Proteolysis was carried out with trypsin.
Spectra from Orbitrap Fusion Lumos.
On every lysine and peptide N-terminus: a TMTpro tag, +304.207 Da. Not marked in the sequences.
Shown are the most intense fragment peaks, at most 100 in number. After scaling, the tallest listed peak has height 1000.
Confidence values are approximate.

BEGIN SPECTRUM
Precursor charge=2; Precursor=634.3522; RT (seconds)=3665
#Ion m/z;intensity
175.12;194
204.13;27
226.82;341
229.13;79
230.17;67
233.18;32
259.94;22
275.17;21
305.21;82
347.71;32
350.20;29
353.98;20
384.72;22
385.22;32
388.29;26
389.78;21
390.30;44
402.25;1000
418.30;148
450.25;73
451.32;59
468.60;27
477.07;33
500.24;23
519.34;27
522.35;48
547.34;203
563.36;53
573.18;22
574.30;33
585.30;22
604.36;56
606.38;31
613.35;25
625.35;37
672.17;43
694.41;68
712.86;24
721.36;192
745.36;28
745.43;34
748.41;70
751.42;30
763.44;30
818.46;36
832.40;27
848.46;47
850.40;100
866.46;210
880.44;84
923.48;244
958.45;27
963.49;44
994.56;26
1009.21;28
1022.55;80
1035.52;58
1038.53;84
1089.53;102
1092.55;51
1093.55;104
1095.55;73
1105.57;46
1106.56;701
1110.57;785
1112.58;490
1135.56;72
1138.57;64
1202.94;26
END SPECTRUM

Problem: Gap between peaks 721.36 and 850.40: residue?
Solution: Measured gap 129.04 versus residue mass 129.04: a match to glutamate (E).

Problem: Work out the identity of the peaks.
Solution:
402.25,y4
923.48,b6
866.46,b5
547.34,b2
175.12,y1
721.36,y7
418.30,b1
850.40,y8
305.21,tag ion
1022.55,b7
229.13,y2-NH3
694.41,b3
390.30,a1
625.35,p-H2O²⁺
574.30,y6
385.22,y4-NH3
832.40,y8-H2O
519.34,a2
994.56,a7
500.24,y5-NH3

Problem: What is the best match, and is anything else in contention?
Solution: LEFGDGVAR
Confidence: 99%

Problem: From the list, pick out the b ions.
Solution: b1, b2, b3, b5, b6 and b7.

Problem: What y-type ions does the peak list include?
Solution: y1, y4, y6, y7 and y8.